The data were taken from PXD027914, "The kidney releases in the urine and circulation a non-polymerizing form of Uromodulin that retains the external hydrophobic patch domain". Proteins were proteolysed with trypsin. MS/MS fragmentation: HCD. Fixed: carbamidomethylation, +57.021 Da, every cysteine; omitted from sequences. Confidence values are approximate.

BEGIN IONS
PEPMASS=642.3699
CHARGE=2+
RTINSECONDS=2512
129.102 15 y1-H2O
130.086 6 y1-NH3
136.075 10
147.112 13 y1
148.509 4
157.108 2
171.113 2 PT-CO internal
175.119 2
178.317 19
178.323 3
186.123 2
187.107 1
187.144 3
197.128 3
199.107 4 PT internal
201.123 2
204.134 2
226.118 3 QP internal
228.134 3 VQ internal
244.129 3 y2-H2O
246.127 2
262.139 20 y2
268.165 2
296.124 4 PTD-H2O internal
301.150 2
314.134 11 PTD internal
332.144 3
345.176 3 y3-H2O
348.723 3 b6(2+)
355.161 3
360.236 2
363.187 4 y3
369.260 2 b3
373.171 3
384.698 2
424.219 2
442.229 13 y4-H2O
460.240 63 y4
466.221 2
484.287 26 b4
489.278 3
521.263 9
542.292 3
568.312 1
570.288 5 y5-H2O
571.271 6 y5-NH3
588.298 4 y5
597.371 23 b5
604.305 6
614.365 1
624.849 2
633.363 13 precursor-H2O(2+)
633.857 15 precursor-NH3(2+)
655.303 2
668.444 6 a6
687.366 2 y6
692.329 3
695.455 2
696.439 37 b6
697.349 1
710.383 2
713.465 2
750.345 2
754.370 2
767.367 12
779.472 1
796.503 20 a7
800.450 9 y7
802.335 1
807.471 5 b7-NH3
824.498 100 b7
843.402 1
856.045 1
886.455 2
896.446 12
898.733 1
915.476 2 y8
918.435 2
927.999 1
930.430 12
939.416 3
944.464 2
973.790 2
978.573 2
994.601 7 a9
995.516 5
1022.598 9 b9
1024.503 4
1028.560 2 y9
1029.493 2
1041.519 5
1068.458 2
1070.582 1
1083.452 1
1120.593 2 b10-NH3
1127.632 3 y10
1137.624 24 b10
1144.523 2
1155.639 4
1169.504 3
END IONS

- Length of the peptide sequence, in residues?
  The peptide has 11 residues.

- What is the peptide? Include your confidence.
    RVLDIVQPTDK, probability 0.99

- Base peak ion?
  m/z 824.498 corresponds to b7, i.e. the first 7 residues (RVLDIVQ), charge 1+.